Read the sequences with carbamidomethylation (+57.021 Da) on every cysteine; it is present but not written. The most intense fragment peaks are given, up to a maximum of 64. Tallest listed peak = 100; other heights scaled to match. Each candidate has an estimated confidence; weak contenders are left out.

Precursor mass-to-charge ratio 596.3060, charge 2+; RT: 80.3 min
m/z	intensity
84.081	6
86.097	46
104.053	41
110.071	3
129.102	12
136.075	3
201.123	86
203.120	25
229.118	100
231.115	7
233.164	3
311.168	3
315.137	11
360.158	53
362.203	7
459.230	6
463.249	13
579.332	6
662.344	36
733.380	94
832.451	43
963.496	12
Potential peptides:
#1 DLMVAAQTGTGK: 0.99
PTMs: none | Chemical formula: C49H86N14O18S | Calculated monoisotopic mass: 1190.5965 Da | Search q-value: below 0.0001 | Source protein: ATP-dependent RNA helicase RhlE (rhlE, Q88D48) | Organism: Pseudomonas putida | Measured neutral mass: 1190.597 Da | Order not fixed by the main ion series: D1-L2, A6-Q7, G9-K12
What each peak is:
84.081	6	K-NH3 immonium
86.097	46	L/I immonium
104.053	41	M immonium
110.071	3	unassigned
129.102	12	y1-H2O
136.075	3	unassigned
201.123	86	a2
203.120	25	MV-CO internal
229.118	100	b2
231.115	7	MV internal
233.164	3	unassigned
311.168	3	unassigned
315.137	11	unassigned
360.158	53	b3
362.203	7	y4
459.230	6	b4
463.249	13	y5
579.332	6	unassigned
662.344	36	y7
733.380	94	y8
832.451	43	y9
963.496	12	y10

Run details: The sample was obtained from Pseudomonas putida KT2440. Enzyme used for proteolysis: trypsin. The measurements were made on LTQ Orbitrap XL.